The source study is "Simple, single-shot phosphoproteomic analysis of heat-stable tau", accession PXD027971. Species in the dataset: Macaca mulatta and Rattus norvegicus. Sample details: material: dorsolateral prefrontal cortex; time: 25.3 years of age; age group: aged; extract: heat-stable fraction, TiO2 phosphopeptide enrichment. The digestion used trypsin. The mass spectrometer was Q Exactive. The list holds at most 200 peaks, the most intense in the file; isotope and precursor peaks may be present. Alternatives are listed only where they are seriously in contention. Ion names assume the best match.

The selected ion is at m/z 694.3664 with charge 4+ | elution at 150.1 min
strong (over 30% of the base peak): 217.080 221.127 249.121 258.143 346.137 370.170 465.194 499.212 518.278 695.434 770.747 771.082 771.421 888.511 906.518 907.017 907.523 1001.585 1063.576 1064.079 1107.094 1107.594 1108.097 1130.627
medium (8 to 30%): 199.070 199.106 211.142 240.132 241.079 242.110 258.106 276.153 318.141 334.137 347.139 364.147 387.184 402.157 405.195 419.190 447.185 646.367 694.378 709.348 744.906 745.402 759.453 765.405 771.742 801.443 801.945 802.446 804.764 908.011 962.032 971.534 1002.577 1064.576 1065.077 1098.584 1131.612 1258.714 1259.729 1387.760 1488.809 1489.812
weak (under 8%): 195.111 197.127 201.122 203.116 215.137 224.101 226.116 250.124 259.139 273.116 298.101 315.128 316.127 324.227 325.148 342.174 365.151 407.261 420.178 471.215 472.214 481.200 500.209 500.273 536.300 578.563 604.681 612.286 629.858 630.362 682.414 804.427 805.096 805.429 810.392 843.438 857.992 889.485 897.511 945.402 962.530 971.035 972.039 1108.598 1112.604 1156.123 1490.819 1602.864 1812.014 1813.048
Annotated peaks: 276.153: y2 +EK, 405.195: y3 +E, 518.278: y4 +L, 646.367: y5 +K, 759.453: y6 +L, 888.511: y7 +E, 1001.585: y8 +L, 1130.627: y9 +E, 1258.714: y10 +K, 629.858: y10^2, 1387.760: y11 +E, 1488.809: y12 +T, 744.906: y12^2, 801.443: y13^2 +L, 857.992: y14^2 +I, 1812.014: y15 +P, 906.518: y15^2, 604.681: y15^3, 971.035: y16^2 +E, 1063.576: y18^2 +GQ, 1107.094: y19^2 +S, 770.747: y20^3 +P, 804.427: y21^3 +T, 217.080: b2 +DT, 364.147: b3 +F, 465.194: b4 +T, 258.143: y2-H2O, 387.184: y3-H2O, 500.273: y4-H2O, 1112.604: y9-H2O, 897.511: y15-H2O^2, 962.032: y16-H2O^2, 1098.584: y19-NH3^2, 199.070: b2-H2O, 346.137: b3-H2O, 447.185: b4-H2O, 945.402: b9-H2O, 197.127: internal LT-H2O, 199.106: internal TP, 211.142: internal PI, 215.137: internal LT, 221.127: internal TF-CO, 224.101: internal PSG-H2O, 242.110: internal PSG, 249.121: internal TF, 258.106: internal QE, 273.116: internal SGQ, 315.128: internal GQE, 324.227: internal PIL, 370.170: internal PSGQ, 402.157: internal SGQE, 499.212: internal PSGQE, 250.124: internal TF M+1, 347.139: b3-H2O M+1, 365.151: b3 M+1, 630.362: y10^2 M+1, 745.402: y12^2 M+1, 771.082: y20^3 M+1, 771.421: y20^3 M+2, 801.945: y13^2 M+1, 802.446: y13^2 M+2, 804.764: y21^3 M+1, 805.096: y21^3 M+2, 805.429: y21^3 M+3, 907.017: y15^2 M+1, 907.523: y15^2 M+2, 962.530: y16-H2O^2 M+1, 1064.079: y18^2 M+1, 1064.576: y18^2 M+2, 1065.077: y18^2 M+3, 1107.594: y19^2 M+1, 1108.097: y19^2 M+2, 1108.598: y19^2 M+3, 1489.812: y12 M+1, 1490.819: y12 M+2
Hits:
1. DTFTPSGQEPILTEKELELKLEEK (confident, 99%)
Modified residues: none
Chemical formula: C123H200N28O44
Explained intensity: 80%
Bond coverage: 20 of 23